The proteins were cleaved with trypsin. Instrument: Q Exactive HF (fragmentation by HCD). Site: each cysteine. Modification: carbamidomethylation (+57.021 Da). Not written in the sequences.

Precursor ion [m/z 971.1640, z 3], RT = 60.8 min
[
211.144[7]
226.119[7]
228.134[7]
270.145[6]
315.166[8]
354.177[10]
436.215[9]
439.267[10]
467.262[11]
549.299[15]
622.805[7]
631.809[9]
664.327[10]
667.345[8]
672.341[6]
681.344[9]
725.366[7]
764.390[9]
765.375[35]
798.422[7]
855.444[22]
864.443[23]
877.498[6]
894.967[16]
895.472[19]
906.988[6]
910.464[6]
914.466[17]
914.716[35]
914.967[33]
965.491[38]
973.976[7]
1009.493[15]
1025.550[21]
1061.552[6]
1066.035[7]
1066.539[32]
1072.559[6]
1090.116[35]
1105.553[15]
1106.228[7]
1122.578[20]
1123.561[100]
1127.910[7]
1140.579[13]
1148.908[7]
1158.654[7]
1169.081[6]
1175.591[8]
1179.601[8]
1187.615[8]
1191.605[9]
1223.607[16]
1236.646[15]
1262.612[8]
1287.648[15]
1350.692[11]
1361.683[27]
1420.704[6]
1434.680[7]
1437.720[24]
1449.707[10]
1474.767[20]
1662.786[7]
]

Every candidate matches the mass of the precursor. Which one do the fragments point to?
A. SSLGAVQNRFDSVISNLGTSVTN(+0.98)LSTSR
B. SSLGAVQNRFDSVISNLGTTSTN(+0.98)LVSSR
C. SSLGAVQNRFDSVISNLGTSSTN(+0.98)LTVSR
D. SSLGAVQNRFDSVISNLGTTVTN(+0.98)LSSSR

D, i.e. SSLGAVQNRFDSVISNLGTTVTN(+0.98)LSSSR. Matched b and y ions: 13 for A, 14 for B, 14 for C and 18 for D.

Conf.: 99%
Fragment ions:
ion	m/z
y11	1123.561
y9	965.491
y7	765.375
b18-NH3^2	914.967
y10	1066.539
b13	1361.683
y14	1437.720
y8	864.443
b14	1474.767
b9-H2O	895.472
b18-H2O^2	914.466
b17^2	894.967
y5	549.299
y11-H2O	1105.553
y12	1236.646
y13	1350.692
y6	664.327
y4	436.215
b13^2	681.344
b12^2	631.809
b12	1262.612
b11	1175.591
ISN internal	315.166
b12-H2O^2	622.805
VQ internal	228.134
b3-H2O	270.145
y14-NH3	1420.704
b13-H2O^2	672.341